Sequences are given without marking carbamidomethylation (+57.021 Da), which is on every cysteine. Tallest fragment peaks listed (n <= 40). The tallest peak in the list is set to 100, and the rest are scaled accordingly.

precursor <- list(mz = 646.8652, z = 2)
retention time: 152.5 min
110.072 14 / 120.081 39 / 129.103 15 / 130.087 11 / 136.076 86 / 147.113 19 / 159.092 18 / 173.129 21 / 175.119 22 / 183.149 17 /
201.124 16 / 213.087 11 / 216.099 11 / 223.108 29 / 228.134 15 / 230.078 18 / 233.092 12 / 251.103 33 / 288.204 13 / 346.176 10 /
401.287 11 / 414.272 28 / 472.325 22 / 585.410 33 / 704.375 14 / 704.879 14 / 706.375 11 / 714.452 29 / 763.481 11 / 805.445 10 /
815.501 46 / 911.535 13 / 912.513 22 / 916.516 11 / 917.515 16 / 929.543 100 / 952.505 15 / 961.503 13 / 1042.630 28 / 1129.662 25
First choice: YSINTELALLR
Probability correct: 99%
PTMs: none
Elemental formula: C58H97N15O18
Intensity explained: 66%
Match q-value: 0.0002
Neutral mass: 1291.716 Da
Residues whose order the peaks leave open: none
Fragment assignments:
110.072 14 = unknown / 120.081 39 = unknown / 129.103 15 = unknown / 130.087 11 = unknown / 136.076 86 = Y immonium / 147.113 19 = unknown / 159.092 18 = unknown / 173.129 21 = internal SI-CO / 175.119 22 = y1 / 183.149 17 = unknown /
201.124 16 = internal SI / 213.087 11 = unknown / 216.099 11 = internal NT / 223.108 29 = a2 / 228.134 15 = internal IN / 230.078 18 = unknown / 233.092 12 = b2-H2O / 251.103 33 = b2 / 288.204 13 = y2 / 346.176 10 = b3-H2O /
401.287 11 = y3 / 414.272 28 = unknown / 472.325 22 = y4 / 585.410 33 = y5 / 704.375 14 = unknown / 704.879 14 = unknown / 706.375 11 = unknown / 714.452 29 = y6 / 763.481 11 = unknown / 805.445 10 = unknown /
815.501 46 = y7 / 911.535 13 = y8-H2O / 912.513 22 = y8-NH3 / 916.516 11 = unknown / 917.515 16 = unknown / 929.543 100 = y8 / 952.505 15 = unknown / 961.503 13 = unknown / 1042.630 28 = y9 / 1129.662 25 = y10

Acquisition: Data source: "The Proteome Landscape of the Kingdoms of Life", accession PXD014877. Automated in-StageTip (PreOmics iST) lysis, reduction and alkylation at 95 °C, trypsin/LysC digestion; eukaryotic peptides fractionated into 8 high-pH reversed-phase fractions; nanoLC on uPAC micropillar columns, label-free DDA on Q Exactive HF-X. Sample details: organism: Gallus gallus; fraction: high-pH fraction 7. Enzyme used for proteolysis: trypsin. Fragment ions were generated by HCD.